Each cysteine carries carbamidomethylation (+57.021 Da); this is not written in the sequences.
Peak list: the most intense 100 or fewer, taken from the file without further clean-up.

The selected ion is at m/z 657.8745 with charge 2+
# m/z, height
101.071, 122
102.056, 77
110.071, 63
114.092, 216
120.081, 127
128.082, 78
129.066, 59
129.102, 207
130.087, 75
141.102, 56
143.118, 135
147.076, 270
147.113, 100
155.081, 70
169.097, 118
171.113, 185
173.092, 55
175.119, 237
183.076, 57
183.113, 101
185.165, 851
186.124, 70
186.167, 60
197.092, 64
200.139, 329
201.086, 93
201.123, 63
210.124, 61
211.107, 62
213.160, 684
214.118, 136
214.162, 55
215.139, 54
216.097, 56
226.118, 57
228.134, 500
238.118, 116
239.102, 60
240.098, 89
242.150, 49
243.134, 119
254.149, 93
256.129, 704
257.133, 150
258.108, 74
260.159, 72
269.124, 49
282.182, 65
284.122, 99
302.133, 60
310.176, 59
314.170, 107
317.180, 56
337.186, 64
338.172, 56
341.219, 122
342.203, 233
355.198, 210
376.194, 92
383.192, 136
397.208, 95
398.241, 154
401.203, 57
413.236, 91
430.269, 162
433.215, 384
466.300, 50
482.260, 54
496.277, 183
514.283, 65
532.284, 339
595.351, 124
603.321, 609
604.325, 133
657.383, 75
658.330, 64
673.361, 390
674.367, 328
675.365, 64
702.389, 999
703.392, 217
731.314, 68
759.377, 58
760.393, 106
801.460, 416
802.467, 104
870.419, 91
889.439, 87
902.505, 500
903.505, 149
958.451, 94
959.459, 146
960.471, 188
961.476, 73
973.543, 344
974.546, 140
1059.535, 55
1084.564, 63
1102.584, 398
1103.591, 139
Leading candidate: VLQ(deam)ATVVAVGSGGR
How sure: 99%
Chemical formula: C56H99N17O19
Calculated monoisotopic mass: 1313.7303 Da
Error: +3.1 ppm
Matched intensity: 56%
Cleavages seen: 10 of 13
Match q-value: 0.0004
Order not shown by the fragments: V1-L2, S11-G13
Annotation:
  175.119 y1+
  376.194 y4+
  433.215 y5+
  532.284 y6+
  603.321 y7+
  702.389 y8+
  801.460 y9+
  902.505 y10+
  973.543 y11+
  1102.584 y12+
  213.160 b2+
  342.203 b3+
  413.236 b4+
  514.283 b5+
  496.277 b5-H2O+
  595.351 b6-H2O+
  185.165 a2+
  143.118 VA-CO internal
  155.081 AT-H2O internal
  171.113 VA internal
  173.092 AT internal
  183.113 TV-H2O internal
  201.086 Q(deam)A internal
  201.123 TV internal
  215.139 LQ(deam)-CO internal
  228.134 AVG internal
  243.134 LQ(deam) internal
  284.122 Q(deam)AT-H2O internal
  302.133 Q(deam)AT internal
  314.170 LQ(deam)A internal
  401.203 Q(deam)ATV internal
  186.167 a2+ isotope
  214.162 b2+ isotope
  604.325 y7+ isotope
  703.392 y8+ isotope
  802.467 y9+ isotope
  903.505 y10+ isotope
  974.546 y11+ isotope
  1103.591 y12+ isotope

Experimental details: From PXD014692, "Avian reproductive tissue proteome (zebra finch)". The sample was sourced from Taeniopygia guttata. The sample: run type: fraction series; extract: RIPA buffer protein extract, SDS-PAGE in-gel tryptic digest. Enzymatic digestion was performed using trypsin. Recorded with HCD fragmentation (instrument: Q Exactive).